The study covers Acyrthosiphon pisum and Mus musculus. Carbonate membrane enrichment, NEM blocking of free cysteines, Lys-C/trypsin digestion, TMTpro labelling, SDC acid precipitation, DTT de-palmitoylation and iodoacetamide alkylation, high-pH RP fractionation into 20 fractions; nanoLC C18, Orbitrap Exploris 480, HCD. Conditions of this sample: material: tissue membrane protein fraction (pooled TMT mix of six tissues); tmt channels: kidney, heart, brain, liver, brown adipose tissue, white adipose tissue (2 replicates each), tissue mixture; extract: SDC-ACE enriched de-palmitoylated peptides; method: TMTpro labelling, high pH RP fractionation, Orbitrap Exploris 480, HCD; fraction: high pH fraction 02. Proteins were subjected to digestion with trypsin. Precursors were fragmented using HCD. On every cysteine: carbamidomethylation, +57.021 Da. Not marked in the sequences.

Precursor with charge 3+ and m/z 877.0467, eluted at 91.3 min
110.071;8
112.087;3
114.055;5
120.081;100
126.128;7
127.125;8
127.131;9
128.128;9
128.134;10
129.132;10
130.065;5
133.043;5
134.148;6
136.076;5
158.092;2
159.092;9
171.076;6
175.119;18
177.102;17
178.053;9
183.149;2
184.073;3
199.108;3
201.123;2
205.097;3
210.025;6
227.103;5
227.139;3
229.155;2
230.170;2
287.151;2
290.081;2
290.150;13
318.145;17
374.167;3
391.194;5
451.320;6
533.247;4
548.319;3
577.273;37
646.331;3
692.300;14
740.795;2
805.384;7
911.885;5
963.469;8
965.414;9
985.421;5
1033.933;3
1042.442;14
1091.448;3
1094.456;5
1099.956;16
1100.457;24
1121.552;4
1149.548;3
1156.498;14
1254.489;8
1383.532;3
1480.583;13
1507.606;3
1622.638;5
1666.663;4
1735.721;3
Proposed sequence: (ac)-AGFLDNFRWPECECIDWSER, 0.99
Modifications: acetylation on the N-terminus | Molecular formula: C116H161N31O36S2 | Theoretical neutral mass: 2628.1162 Da | Intensity explained: 76% | Protein match: Transmembrane protein 50B (Tmem50b, Q9D1X9) | Species: Mus musculus | Observed mass: 2628.118 Da
Peaks accounted for:
- 112.09: immonium R-NH3
- 114.06: b1+
- 120.08: immonium F
- 133.04: immonium C(cam)
- 158.09: y1-NH3+
- 159.09: immonium W
- 171.08: b2+
- 175.12: y1+
- 177.10: internal GF-CO
- 199.11: internal PE-CO
- 205.10: internal GF
- 227.10: internal PE
- 290.08: internal EC
- 290.15: a3+
- 318.15: b3+
- 374.17: y3-NH3+
- 391.19: y3+
- 533.25: internal DNFR
- 577.27: y4+
- 692.30: y5+
- 740.80: y11++
- 805.38: y6+
- 911.89: y13++
- 963.47: b8+
- 965.41: y7+
- 985.42: y14++
- 1033.93: y15-NH3++
- 1042.44: y15++
- 1091.45: y16-NH3++
- 1094.46: y8+
- 1099.96: y16++
- 1100.46: y16++ iso1
- 1121.55: a9+
- 1149.55: b9+
- 1156.50: y17++
- 1254.49: y9+
- 1383.53: y10+
- 1480.58: y11+
- 1666.66: y12+